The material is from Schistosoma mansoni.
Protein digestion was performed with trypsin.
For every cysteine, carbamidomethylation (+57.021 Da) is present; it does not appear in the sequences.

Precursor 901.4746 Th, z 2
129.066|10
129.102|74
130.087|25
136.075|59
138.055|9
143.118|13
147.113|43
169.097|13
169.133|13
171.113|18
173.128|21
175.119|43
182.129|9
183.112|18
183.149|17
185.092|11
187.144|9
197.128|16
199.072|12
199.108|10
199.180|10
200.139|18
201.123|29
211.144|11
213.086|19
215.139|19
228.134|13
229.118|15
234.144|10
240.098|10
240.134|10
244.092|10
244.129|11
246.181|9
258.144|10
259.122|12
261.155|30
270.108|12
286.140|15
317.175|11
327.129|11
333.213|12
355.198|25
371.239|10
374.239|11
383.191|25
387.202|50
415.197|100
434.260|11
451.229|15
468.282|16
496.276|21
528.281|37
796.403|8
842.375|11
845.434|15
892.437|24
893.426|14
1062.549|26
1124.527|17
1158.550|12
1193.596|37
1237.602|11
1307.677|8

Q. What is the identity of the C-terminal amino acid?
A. That is lysine (K).

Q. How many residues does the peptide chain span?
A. The peptide is 17 residues long.

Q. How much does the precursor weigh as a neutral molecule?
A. Multiplying (m/z − 1.00728) by 2 gives a neutral mass of 1800.935 Da.

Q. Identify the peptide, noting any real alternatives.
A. LPN(+0.98)GLIMGHAYSITSVK (very likely)

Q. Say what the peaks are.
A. y1-H2O 129.102 | y1-NH3 130.087 | Y immonium 136.075 | y1 147.113 | a2 183.149 | b2 211.144 | y2 246.181 | internal-PN(+0.98)G 270.108 | internal-N(+0.98)GL 286.140 | y3 333.213 | a4 355.198 | b4 383.191 | y4 434.260 | a5 468.282 | b5 496.276 | y15^2 796.403 | y10 1062.549 | y11 1193.596 | b12-H2O 1237.602